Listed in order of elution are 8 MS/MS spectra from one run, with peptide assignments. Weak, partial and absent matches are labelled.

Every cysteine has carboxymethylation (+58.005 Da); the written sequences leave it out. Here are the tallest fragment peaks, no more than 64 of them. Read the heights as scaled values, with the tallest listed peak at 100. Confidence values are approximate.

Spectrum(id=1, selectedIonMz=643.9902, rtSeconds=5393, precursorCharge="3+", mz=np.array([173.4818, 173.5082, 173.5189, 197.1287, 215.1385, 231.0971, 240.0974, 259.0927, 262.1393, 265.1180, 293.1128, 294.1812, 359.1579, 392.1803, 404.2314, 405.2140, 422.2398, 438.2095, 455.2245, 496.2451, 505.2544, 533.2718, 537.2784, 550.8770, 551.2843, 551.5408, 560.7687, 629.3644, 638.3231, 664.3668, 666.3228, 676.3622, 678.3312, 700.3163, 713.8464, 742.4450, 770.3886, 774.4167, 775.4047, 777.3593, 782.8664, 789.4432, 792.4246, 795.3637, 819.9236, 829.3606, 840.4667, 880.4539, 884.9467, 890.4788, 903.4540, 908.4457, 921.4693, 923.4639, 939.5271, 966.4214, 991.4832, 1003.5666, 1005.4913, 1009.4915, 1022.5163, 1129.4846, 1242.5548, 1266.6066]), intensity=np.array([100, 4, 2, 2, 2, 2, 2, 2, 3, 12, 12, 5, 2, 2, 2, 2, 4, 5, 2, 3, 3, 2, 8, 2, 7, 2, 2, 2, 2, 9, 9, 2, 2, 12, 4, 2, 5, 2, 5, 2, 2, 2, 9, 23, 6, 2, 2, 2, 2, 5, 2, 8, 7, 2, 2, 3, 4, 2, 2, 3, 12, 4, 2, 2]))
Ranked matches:
1) HTQAVEELTEQLEQFK (confidence 99%)
Interpreted peaks:
- 294.18: y2 +FK
- 422.24: y3 +Q
- 551.28: y4 +E
- 664.37: y5 +L
- 792.42: y6 +Q
- 921.47: y7 +E
- 1022.52: y8 +T
- 438.21: b4
- 537.28: b5 +V
- 666.32: b6 +E
- 795.36: b7 +E
- 908.45: b8 +L
- 1009.49: b9 +T
- 505.25: b9 2+
- 1266.61: b11 +EQ
- 404.23: y3-H2O
- 405.21: y3-NH3
- 533.27: y4-H2O
- 774.42: y6-H2O
- 775.40: y6-NH3
- 903.45: y7-H2O
- 1005.49: y8-NH3
- 777.36: b7-H2O
- 991.48: b9-H2O
- 496.25: b9-H2O 2+
- 560.77: b10-H2O 2+
- 638.32: a6
- 880.45: a8
- 359.16: internal TEQ
Likely co-fragmented peptide: YEVLALLYHEPPEDDK, 3+, precursor 644.32. Ions: y2 262.14, b2 293.11, b3 392.18, y6 700.32, y7 829.36, y8 966.42, y9 1129.48

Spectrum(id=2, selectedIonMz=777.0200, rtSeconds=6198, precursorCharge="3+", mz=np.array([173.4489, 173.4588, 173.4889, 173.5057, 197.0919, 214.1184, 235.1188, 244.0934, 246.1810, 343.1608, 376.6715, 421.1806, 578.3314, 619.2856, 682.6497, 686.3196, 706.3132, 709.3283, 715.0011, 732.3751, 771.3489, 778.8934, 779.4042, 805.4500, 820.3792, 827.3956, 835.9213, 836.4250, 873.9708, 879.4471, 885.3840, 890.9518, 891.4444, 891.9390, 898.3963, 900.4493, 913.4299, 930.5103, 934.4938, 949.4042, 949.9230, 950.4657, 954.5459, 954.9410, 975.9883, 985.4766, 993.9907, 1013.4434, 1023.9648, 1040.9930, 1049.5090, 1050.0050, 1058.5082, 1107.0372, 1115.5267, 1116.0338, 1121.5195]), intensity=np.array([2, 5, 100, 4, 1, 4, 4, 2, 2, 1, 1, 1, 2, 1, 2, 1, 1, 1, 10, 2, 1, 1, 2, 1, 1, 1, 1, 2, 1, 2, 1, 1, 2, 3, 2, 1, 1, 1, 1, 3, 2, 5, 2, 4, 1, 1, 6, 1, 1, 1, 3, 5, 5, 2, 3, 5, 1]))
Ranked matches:
1) ADPHLCDFLENHFLDEEVK (confidence 90%)
Interpreted peaks:
- 246.18: y2 +VK
- 619.29: y5 +DEE
- 732.38: y6 +L
- 879.45: y7 +F
- 898.40: y14 2+
- 954.94: y15 2+ +L
- 682.65: y16 3+ +H
- 715.00: y17 3+ +P
- 421.18: b4
- 771.35: precursor-NH3 3+

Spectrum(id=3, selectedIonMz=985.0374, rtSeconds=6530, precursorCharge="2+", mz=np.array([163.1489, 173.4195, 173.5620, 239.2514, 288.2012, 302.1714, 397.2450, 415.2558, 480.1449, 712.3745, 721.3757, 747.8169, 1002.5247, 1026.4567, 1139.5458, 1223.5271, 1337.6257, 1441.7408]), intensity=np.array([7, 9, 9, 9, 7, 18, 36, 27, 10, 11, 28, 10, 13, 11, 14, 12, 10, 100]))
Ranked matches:
1) TVTLIPGDGIGPEISAAVMK (confidence 60%)
2) none of these (confidence 40%)
Interpreted peaks:
- 1002.52: y10
- 1441.74: y15
- 721.38: y15 2+
- 302.17: b3 +TVT
- 415.26: b4 +L
- 712.37: y15-H2O 2+
- 397.25: b4-H2O

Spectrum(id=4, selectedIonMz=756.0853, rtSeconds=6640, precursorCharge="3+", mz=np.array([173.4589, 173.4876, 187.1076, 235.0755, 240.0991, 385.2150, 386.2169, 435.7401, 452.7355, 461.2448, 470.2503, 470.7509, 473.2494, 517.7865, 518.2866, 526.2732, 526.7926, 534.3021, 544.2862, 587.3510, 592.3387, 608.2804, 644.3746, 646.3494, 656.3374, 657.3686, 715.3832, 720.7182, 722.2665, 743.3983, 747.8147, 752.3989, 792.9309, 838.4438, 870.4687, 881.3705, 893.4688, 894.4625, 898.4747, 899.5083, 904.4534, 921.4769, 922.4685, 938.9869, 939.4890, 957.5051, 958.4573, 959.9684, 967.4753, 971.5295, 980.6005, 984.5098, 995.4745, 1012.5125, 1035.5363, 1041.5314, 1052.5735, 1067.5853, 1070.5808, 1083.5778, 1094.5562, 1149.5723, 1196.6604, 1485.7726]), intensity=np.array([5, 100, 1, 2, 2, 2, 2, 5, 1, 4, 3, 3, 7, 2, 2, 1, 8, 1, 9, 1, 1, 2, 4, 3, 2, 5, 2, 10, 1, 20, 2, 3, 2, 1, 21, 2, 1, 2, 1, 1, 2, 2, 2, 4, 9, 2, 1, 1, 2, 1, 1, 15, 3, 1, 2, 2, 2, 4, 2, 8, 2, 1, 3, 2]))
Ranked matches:
1) QQATLNLSTLLVNPEGPTLTR (confidence 90%)
Interpreted peaks:
- 587.35: y5
- 644.37: y6 +G
- 870.47: y8 +PE
- 435.74: y8 2+
- 984.51: y9 +N
- 1083.58: y10 +V
- 1196.66: y11 +L
- 656.34: b6
- 957.51: b9 +LST
- 1070.58: b10 +L
- 967.48: y9-NH3
- 240.10: b2-NH3
- 752.40: b7-NH3
- 838.44: b8-H2O
- 939.49: b9-H2O
- 1052.57: b10-H2O

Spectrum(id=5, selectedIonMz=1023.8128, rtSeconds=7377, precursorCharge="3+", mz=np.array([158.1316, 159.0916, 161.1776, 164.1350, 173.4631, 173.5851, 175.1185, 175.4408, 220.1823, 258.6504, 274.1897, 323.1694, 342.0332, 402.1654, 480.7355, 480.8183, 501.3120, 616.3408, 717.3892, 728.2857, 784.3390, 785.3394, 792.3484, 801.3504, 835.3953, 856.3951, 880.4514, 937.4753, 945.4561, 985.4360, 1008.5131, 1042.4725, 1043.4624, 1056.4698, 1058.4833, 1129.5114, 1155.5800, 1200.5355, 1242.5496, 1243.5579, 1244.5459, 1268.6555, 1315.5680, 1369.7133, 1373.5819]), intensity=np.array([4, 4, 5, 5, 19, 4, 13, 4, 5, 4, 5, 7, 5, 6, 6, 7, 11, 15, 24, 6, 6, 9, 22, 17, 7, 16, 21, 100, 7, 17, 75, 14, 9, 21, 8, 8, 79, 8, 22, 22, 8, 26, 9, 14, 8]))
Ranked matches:
1) AEPPQCTSLAWSADGQTLFAGYTDNLVR (confidence 99%)
Interpreted peaks:
- 175.12: y1 +R
- 274.19: y2 +V
- 501.31: y4 +NL
- 616.34: y5 +D
- 717.39: y6 +T
- 880.45: y7 +Y
- 937.48: y8 +G
- 1008.51: y9 +A
- 1155.58: y10 +F
- 1268.66: y11 +L
- 1369.71: y12 +T
- 985.44: b9
- 1056.47: b10 +A
- 1242.55: b11 +W
- 323.17: internal PPQ
- 402.17: internal DGQT
- 159.09: immonium W
- 1243.56: b11 isotope

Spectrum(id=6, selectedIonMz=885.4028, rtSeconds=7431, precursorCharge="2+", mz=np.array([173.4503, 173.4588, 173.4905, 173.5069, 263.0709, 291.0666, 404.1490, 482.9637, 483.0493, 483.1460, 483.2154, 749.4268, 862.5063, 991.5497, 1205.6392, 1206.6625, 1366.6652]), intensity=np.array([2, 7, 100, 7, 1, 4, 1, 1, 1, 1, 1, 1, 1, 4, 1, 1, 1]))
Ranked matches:
1) CELCDVELADLGFVK (confidence 90%)
Interpreted peaks:
- 749.43: y7
- 862.51: y8 +L
- 991.55: y9 +E
- 1205.64: y11 +DV
- 1366.67: y12 +C
- 291.07: b2 +CE
- 404.15: b3 +L
- 263.07: a2

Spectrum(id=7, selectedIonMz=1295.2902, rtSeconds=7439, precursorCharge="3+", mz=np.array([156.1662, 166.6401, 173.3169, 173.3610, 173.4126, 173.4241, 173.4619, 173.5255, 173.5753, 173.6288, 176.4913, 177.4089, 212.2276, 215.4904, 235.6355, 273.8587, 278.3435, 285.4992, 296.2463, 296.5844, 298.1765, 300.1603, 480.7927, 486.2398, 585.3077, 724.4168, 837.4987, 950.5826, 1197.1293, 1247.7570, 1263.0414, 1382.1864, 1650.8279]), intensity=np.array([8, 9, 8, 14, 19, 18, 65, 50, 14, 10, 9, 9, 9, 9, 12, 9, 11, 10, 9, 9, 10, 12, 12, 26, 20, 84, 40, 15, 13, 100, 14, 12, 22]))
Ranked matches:
1) AEVWVPLSQDHQEEDDEEEEELPVTIIPNPLAGR (confidence 60%)
2) none of these (confidence 40%)
Interpreted peaks:
- 724.42: y7
- 837.50: y8 +I
- 950.58: y9 +I
- 1247.76: y12 +PVT
- 300.16: b3 +AEV
- 486.24: b4 +W
- 585.31: b5 +V
- 298.18: internal PLS

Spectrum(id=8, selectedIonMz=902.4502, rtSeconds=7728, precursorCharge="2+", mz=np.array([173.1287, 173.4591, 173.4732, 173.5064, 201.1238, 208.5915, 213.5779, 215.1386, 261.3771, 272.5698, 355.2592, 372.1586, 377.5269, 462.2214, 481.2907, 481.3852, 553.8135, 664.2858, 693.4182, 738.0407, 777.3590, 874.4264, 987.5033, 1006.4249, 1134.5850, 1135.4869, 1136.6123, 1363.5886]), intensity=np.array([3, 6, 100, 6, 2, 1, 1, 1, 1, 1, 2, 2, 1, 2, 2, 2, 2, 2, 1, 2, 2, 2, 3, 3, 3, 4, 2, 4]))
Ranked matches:
1) NAPCILFIDEIDAVGR (confidence 60%)
2) none of these (confidence 40%)
Interpreted peaks:
- 874.43: y8
- 987.50: y9 +I
- 1134.59: y10 +F

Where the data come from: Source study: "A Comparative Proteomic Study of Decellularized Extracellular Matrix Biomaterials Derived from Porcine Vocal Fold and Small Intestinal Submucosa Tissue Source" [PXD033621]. Source species: Sus scrofa. Experimental condition: material: vocal fold; treatment: decellularized. Peptides were generated by digestion with trypsin. Run on Orbitrap Fusion.